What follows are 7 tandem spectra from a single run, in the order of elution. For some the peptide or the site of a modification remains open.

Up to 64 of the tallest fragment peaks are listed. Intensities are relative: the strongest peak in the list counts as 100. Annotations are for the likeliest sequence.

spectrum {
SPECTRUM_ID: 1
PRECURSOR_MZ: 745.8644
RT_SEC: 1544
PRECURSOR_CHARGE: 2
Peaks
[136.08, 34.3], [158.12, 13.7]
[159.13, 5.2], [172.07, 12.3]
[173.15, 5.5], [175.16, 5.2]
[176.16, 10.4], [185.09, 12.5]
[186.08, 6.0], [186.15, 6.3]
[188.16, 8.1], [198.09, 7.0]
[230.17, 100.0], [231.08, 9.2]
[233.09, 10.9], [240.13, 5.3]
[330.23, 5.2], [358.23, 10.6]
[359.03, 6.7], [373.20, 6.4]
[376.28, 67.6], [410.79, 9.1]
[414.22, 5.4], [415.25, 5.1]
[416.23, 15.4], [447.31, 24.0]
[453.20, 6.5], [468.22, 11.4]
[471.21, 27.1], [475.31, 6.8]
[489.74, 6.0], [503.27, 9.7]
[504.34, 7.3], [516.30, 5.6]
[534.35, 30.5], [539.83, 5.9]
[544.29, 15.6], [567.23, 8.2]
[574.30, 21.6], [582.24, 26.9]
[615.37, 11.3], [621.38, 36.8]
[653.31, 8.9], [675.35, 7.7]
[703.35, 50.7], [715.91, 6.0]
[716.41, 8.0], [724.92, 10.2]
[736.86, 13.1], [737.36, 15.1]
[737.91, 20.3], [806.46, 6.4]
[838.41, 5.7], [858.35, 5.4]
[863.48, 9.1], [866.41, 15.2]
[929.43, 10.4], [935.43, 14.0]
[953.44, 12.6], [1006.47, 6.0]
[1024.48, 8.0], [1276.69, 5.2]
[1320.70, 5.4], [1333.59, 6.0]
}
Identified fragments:
ion	m/z
tag ion	230.17
a(1)	330.23
b(1)	358.23
y(1)	376.28
b(2)	415.25
y(2)	504.34
b(3)	582.24
y(3)-H2O	615.37
prec-H2O++	736.86
prec-H2O++ isotope	737.36
b(5)	858.35
Possible identities:
  (+229.16)-QGEEFEQK(+229.16), carrying a calcium ion in place of two protons (+37.947 Da) at an undetermined site [90%]
Protein match: Adenylate kinase isoenzyme 1 (Ak1, Q9R0Y5)

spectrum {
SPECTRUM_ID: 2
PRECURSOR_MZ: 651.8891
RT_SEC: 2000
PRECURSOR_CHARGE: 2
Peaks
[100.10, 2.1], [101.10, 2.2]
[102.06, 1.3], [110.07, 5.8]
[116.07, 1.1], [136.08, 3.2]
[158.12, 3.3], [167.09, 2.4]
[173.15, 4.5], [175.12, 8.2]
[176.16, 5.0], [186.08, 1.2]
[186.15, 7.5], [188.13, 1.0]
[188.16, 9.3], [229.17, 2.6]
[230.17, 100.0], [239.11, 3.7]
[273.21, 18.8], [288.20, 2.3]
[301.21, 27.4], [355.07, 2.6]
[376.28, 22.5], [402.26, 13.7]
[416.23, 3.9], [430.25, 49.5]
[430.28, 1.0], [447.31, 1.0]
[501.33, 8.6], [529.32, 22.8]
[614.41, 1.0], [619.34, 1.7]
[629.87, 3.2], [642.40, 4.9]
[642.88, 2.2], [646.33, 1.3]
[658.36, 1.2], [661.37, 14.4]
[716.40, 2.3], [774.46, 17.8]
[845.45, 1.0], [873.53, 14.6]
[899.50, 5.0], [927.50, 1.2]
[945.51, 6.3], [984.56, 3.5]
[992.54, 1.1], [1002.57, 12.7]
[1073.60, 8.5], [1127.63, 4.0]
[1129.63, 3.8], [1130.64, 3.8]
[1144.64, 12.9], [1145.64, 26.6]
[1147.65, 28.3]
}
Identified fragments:
ion	m/z
imm E	102.06
tag ion	230.17
a(1)	273.21
b(1)	301.21
y(1)	376.28
a(2)	402.26
b(2)	430.25
a(3)	501.33
b(3)	529.32
a(4)	614.41
b(4)	642.40
prec-H2O++	642.88
y(4)	661.37
y(5)	774.46
y(6)	873.53
a(7)	899.50
b(7)	927.50
y(7)-H2O	984.56
y(7)	1002.57
Possible identities:
  (+229.16)-AEVLD(-18.01)STK(+229.16) [70%]
  (+229.16)-AEVLDS(-18.01)TK(+229.16) [10%]
  (+229.16)-AEVLDST(-18.01)K(+229.16) [10%]
Protein match: Cytochrome b-c1 complex subunit Rieske, mitochondrial (Uqcrfs1, Q9CR68)

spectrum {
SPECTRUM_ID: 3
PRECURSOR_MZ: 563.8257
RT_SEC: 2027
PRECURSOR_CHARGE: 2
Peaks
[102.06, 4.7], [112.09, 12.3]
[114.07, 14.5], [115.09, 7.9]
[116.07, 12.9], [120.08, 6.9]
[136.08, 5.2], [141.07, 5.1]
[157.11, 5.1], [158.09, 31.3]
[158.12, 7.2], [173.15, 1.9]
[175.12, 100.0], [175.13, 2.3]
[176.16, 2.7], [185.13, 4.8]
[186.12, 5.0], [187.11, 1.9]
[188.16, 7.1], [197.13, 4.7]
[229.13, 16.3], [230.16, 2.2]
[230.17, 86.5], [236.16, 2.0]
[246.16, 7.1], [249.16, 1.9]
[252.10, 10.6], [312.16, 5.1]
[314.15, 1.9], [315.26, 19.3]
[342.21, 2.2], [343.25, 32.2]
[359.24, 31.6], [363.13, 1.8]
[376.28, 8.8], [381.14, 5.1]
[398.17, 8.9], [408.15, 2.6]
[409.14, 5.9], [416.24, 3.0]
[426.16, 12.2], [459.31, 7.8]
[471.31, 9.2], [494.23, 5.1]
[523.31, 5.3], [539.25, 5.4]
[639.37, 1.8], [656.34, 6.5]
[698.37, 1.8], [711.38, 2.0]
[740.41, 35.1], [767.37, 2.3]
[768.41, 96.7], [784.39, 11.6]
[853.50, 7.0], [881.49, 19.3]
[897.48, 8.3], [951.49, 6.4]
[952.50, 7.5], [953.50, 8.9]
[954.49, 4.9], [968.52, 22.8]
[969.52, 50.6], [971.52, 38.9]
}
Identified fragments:
ion	m/z
imm E	102.06
imm R-NH3	112.09
y(1)-H2O	157.11
y(1)-NH3	158.09
y(1)	175.12
IA internal	185.13
y(2)-NH3	229.13
tag ion	230.17
y(2)	246.16
a(1)	315.26
y(3)-NH3	342.21
b(1)	343.25
y(3)	359.24
QD(-18.01)AE internal	426.16
b(2)	471.31
b(4)	639.37
y(6)	656.34
a(5)	740.41
y(7)-NH3	767.37
b(5)	768.41
y(7)	784.39
a(6)	853.50
b(6)	881.49
Possible identities:
  (+229.16)-LQD(-18.01)AEIAR [85%]
Monoisotopic mass: 1125.6345 Da; Intensity explained: 63%; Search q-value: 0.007; Protein match: Protein S100-A6 (S100a6, P14069)

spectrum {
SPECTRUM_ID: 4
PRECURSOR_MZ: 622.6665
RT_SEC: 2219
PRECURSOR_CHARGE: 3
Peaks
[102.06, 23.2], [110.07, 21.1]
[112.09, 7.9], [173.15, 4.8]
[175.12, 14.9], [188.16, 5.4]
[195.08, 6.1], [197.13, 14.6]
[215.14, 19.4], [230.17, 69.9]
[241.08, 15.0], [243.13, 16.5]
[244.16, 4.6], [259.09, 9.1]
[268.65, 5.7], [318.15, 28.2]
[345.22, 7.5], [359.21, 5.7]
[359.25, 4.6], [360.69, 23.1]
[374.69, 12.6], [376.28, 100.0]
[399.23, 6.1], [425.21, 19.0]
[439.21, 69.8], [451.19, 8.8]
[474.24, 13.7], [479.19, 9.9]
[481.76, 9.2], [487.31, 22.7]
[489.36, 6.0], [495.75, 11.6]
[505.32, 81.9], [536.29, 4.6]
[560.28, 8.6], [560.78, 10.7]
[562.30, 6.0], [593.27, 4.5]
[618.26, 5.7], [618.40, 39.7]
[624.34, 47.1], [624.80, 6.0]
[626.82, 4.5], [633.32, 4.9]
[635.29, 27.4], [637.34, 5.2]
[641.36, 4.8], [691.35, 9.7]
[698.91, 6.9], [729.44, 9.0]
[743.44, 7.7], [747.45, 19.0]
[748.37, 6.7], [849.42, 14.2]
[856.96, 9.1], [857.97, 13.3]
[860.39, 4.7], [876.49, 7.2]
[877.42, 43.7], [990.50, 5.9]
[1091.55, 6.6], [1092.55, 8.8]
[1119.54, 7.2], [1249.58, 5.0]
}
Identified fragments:
ion	m/z
imm E	102.06
tag ion	230.17
y(1)-NH3	359.25
y(1)	376.28
y(2)	489.36
y(3)	618.40
y(4)-H2O	729.44
y(4)	747.45
a(5)	849.42
b(5)-NH3	860.39
y(5)	876.49
b(5)	877.42
b(6)	990.50
a(7)	1091.55
a(7) isotope	1092.55
b(7)	1119.54
Possible identities:
  (+229.16)-C(+57.02)MVEQIEEEIK(+229.16) [95%]
  (+229.16)-C(+57.02)MVQEIEEEIK(+229.16) [5%]
Monoisotopic mass: 1864.9680 Da; Intensity explained: 35%; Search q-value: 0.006; Protein match: Threonine--tRNA ligase 2, cytoplasmic (Tars3, Q8BLY2)

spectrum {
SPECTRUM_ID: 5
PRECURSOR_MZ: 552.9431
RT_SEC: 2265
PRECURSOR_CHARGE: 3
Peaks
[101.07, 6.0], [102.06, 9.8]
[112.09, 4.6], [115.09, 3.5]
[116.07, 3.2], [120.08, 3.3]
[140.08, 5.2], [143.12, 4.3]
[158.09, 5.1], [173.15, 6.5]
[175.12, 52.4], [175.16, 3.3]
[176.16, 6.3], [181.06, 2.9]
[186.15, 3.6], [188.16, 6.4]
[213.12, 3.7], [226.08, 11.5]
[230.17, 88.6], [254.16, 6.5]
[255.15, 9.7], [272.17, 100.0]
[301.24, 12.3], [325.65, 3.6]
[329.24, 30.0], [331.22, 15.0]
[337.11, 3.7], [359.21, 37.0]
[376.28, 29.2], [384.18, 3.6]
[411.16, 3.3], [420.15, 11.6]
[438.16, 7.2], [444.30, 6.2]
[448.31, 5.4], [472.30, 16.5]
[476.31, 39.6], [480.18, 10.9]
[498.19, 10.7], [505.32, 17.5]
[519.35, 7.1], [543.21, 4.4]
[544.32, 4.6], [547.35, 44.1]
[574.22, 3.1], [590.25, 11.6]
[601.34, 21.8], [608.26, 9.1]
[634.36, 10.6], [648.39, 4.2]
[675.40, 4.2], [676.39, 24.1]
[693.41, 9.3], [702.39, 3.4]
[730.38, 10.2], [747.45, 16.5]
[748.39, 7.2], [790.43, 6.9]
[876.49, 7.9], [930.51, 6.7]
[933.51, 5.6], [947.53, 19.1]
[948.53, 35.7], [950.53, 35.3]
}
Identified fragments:
ion	m/z
imm Q	101.07
imm E	102.06
imm R-NH3	112.09
imm F	120.08
y(1)-NH3	158.09
y(1)	175.12
tag ion	230.17
y(2)-H2O	254.16
y(2)-NH3	255.15
y(2)	272.17
a(1)	301.24
y(6)-H2O++	325.65
b(1)	329.24
y(3)	411.16
a(2)	448.31
b(2)	476.31
y(4)-H2O	480.18
y(4)	498.19
a(3)	519.35
b(3)	547.35
a(4)	648.39
b(4)	676.39
b(5)	790.43
Possible identities:
  (+229.16)-VFAENQAGLSDPR, carrying an aluminium ion in place of three protons (+23.958 Da) at an undetermined site [90%]
Protein match: Titin (Ttn, A2ASS6)

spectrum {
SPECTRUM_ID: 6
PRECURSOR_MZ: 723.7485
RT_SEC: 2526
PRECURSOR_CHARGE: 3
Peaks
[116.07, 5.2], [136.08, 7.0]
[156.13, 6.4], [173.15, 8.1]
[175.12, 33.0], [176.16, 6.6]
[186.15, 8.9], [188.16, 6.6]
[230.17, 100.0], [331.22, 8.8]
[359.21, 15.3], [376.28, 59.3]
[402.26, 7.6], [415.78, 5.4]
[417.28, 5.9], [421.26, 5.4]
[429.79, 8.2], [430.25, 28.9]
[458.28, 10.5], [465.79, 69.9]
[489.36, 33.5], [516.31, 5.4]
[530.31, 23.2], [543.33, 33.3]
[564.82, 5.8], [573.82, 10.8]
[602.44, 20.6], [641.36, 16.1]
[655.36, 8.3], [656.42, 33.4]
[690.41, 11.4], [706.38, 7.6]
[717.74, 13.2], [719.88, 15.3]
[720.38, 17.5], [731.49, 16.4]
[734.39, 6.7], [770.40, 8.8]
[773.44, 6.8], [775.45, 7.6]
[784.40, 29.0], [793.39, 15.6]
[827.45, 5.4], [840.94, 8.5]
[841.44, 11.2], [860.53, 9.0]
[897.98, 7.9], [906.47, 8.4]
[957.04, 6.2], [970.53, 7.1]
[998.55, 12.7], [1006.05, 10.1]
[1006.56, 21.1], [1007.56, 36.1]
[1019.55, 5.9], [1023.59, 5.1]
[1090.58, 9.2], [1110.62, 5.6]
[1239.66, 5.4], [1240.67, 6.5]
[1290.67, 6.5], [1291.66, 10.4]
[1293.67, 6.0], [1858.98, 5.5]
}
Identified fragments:
ion	m/z
imm Y	136.08
tag ion	230.17
y(1)	376.28
b(1)	458.28
b(3)++	465.79
y(2)	489.36
b(4)++	530.31
b(5)-H2O++	564.82
b(5)++	573.82
y(3)	602.44
b(6)++	655.36
prec-H2O+++	717.74
b(7)++	719.88
b(7)++ isotope	720.38
y(4)	731.49
b(8)++	784.40
b(9)++	840.94
b(9)++ isotope	841.44
y(5)	860.53
y(6)	1023.59
y(7)	1110.62
y(8)	1239.66
y(8) isotope	1240.67
Possible identities:
  (+229.16)-K(+100.02)K(+229.16)DESYEELLK(+229.16) [90%]
Monoisotopic mass: 2168.2185 Da; Intensity explained: 51%; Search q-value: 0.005; Protein match: Titin (Ttn, A2ASS6)

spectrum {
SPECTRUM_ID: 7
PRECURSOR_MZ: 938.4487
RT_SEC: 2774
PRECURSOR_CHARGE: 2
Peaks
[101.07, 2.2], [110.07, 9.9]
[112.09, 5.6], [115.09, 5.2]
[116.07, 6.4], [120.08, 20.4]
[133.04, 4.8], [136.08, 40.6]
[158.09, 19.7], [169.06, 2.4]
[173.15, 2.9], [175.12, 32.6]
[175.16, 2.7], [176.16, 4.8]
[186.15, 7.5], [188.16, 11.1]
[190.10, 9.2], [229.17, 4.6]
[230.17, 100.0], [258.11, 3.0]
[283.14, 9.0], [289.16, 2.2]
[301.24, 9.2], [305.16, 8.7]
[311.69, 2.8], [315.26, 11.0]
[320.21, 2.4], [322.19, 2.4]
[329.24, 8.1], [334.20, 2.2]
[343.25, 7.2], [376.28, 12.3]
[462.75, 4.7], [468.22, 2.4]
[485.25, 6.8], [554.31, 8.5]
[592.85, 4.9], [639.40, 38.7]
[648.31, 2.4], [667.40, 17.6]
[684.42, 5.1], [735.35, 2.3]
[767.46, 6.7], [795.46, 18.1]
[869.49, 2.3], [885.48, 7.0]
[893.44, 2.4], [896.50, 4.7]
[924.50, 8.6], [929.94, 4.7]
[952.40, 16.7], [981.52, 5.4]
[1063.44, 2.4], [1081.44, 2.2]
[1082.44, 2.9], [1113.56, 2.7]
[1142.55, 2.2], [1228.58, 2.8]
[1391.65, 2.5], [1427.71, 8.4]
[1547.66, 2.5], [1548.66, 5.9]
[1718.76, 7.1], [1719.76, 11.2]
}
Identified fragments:
ion	m/z
imm Q	101.07
imm R-NH3	112.09
imm F	120.08
imm C(cam)	133.04
imm Y	136.08
y(1)-NH3	158.09
y(1)	175.12
tag ion	230.17
QE internal	258.11
a(1)	301.24
y(2)-NH3	305.16
y(2)	322.19
b(1)	329.24
y(3)-NH3	468.22
y(3)	485.25
b(3)	554.31
a(4)	639.40
y(4)	648.31
b(4)	667.40
y(5)	735.35
a(5)	767.46
b(5)	795.46
a(6)	896.50
b(6)	924.50
prec-NH3++	929.94
y(7)	952.40
b(7)	981.52
y(8)-H2O	1063.44
y(8)	1081.44
y(8) isotope	1082.44
b(9)	1228.58
b(10)	1391.65
y(12)	1547.66
Possible identities:
  (+229.16)-VD(-18.01)QLQEGC(+57.02)SYYFR [90%]
Monoisotopic mass: 1874.8824 Da; Intensity explained: 70%; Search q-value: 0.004; Protein match: Titin (Ttn, A2ASS6)

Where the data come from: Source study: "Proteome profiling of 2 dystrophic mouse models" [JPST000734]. Material from Mus musculus was analysed. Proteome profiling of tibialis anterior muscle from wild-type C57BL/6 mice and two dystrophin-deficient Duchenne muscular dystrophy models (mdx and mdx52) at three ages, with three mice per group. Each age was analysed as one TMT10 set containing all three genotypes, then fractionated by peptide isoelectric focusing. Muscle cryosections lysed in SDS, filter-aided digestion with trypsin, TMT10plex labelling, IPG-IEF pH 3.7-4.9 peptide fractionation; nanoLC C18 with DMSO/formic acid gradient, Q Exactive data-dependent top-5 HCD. Sample details: strain: C57BL/6 background; material: tibialis anterior muscle; health: mixed: healthy and Duchenne muscular dystrophy models; time: 80 weeks of age; multiplexed genotypes: wild type, mdx, mdx52 (3 mice each); fraction: IEF fraction 35. Proteins were digested with trypsin. Acquisition details: instrument Q Exactive, fragmentation HCD.